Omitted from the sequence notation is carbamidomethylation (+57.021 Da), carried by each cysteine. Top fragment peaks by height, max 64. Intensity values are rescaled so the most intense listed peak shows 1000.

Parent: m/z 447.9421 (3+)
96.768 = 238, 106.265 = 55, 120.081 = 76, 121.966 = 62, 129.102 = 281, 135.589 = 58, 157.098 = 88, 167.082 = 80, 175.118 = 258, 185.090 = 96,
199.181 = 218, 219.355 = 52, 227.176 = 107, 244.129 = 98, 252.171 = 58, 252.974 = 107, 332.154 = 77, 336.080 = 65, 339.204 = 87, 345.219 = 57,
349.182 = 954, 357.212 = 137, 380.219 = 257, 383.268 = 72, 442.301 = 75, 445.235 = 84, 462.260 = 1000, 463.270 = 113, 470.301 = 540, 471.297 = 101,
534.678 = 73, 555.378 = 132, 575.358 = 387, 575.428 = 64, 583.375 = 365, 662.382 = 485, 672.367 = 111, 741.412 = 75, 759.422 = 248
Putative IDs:
1. DKLILPSIISSR: firm
Precursor mass error: +1.3 ppm
Intensity explained: 76%
Source protein: Methanethiol oxidase (Selenbp1, Q8VIF7)
Assignments:
y1: 175.118
y3: 349.182
y4: 462.260
y5: 575.358
y6: 662.382
y7: 759.422
y7(2+): 380.219
b2: 244.129
b3: 357.212
b4: 470.301
b5: 583.375
y3-17: 332.154
y4-17: 445.235
y7-18: 741.412
b3-18: 339.204
a4: 442.301
internal-PS-28: 157.098
internal-PS-18: 167.082
internal-PS: 185.090
internal-LI-28: 199.181
internal-LI: 227.176

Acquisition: The sample is from Rattus norvegicus. Sample conditions: treatment: vehicle (DMSO); dose: 0 µM (1% DMSO); time: 24 h. The protein sample was treated with trypsin for digestion. MS used: Q Exactive.